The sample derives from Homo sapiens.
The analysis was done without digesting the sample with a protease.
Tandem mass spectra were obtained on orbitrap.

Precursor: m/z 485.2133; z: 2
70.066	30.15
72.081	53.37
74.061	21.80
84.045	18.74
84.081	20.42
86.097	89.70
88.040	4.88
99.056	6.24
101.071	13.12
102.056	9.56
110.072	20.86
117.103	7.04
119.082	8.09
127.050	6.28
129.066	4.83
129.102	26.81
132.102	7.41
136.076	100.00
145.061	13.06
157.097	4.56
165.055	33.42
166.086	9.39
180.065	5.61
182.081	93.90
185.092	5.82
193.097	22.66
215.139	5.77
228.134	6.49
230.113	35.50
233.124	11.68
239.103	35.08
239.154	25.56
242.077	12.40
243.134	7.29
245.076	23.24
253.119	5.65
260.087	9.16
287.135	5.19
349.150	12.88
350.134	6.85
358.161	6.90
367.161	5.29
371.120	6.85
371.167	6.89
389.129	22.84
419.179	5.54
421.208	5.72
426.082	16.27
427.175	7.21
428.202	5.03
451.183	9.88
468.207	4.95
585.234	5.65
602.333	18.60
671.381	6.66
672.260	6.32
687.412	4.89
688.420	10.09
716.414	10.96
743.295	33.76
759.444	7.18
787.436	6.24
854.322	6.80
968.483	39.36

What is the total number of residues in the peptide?
Its length is 9 residues.

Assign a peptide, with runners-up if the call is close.
GSDELTQGY, 0.99

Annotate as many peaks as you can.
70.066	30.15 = n/a
72.081	53.37 = n/a
74.061	21.80 = T immonium
84.045	18.74 = E-H2O immonium
84.081	20.42 = n/a
86.097	89.70 = L/I immonium
88.040	4.88 = D immonium
99.056	6.24 = n/a
101.071	13.12 = Q immonium
102.056	9.56 = E immonium
110.072	20.86 = n/a
117.103	7.04 = n/a
119.082	8.09 = n/a
127.050	6.28 = b2-H2O
129.066	4.83 = n/a
129.102	26.81 = n/a
132.102	7.41 = n/a
136.076	100.00 = Y immonium
145.061	13.06 = b2
157.097	4.56 = n/a
165.055	33.42 = n/a
166.086	9.39 = n/a
180.065	5.61 = n/a
182.081	93.90 = y1
185.092	5.82 = n/a
193.097	22.66 = n/a
215.139	5.77 = n/a
228.134	6.49 = n/a
230.113	35.50 = n/a
233.124	11.68 = n/a
239.103	35.08 = y2
239.154	25.56 = n/a
242.077	12.40 = b3-H2O
243.134	7.29 = n/a
245.076	23.24 = n/a
253.119	5.65 = n/a
260.087	9.16 = b3
287.135	5.19 = internal TQG
349.150	12.88 = y3-H2O
350.134	6.85 = y3-NH3
358.161	6.90 = internal DEL
367.161	5.29 = y3
371.120	6.85 = b4-H2O
371.167	6.89 = n/a
389.129	22.84 = b4
419.179	5.54 = n/a
421.208	5.72 = n/a
426.082	16.27 = n/a
427.175	7.21 = n/a
428.202	5.03 = n/a
451.183	9.88 = y4-NH3
468.207	4.95 = y4
585.234	5.65 = n/a
602.333	18.60 = n/a
671.381	6.66 = n/a
672.260	6.32 = n/a
687.412	4.89 = n/a
688.420	10.09 = n/a
716.414	10.96 = n/a
743.295	33.76 = n/a
759.444	7.18 = n/a
787.436	6.24 = n/a
854.322	6.80 = n/a
968.483	39.36 = n/a

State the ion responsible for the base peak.
m/z 136.076: Y immonium, the immonium ion of tyrosine.

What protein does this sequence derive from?
Asparagine synthetase [glutamine-hydrolyzing] (ASNS, P08243), residues 366 to 374.

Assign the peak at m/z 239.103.
The peak at m/z 239.103 belongs to y2, i.e. the last 2 residues (GY), charge 1+.